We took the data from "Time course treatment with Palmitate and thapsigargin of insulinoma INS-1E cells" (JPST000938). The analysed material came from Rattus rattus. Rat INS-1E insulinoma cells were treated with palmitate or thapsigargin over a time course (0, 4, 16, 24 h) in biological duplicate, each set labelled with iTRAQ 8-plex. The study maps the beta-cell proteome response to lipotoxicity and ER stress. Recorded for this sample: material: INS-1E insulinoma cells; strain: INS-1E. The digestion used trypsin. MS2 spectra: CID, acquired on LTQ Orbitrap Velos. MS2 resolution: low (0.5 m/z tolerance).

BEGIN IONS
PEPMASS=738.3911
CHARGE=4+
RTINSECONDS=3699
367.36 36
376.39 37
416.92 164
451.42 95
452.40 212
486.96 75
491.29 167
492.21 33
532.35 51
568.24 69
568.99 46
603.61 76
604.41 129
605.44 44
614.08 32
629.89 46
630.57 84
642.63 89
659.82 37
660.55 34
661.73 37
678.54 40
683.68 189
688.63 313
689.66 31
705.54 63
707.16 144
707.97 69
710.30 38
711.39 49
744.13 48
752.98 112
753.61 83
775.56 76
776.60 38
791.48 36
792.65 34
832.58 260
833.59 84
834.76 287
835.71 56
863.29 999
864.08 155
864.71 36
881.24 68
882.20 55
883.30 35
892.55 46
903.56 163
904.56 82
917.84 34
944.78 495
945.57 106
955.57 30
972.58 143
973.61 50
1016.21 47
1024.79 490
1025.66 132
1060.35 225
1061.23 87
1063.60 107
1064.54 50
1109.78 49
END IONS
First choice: [iTRAQ8plex]-ADIEVAC[Carbamidomethyl]YGYEGIDAVK[iTRAQ8plex]EALR
Assignment confidence: firm, 99%
Modified residues: an iTRAQ 8-plex tag on the N-terminus, carbamidomethylation on C7 and an iTRAQ 8-plex tag on K17
Calculated mass: 2949.5367 Da
Bond coverage: 11 of 20
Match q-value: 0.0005
From protein: Eukaryotic translation initiation factor 2 subunit 1 (Eif2s1, P68101)
Observed mass: 2949.535 Da
Order not shown by the fragments: G12-R21
Assignments: b1 376.39 | b5++ 416.92 | b2 491.29 | b2 iso1 492.21 | b3 604.41 | b3 iso1 605.44 | y15+++ 683.68 | y10++ 688.63 | y16+++ 707.16 | y11++ 752.98 | b5 832.58 | b5 iso1 833.59 | y12++ 834.76 | y13++ 863.29 | b6 903.56 | b6 iso1 904.56 | y14++ 944.78 | y15++ 1024.79 | y16++ 1060.35 | b7 1063.60 | b7 iso1 1064.54 | y17++ 1109.78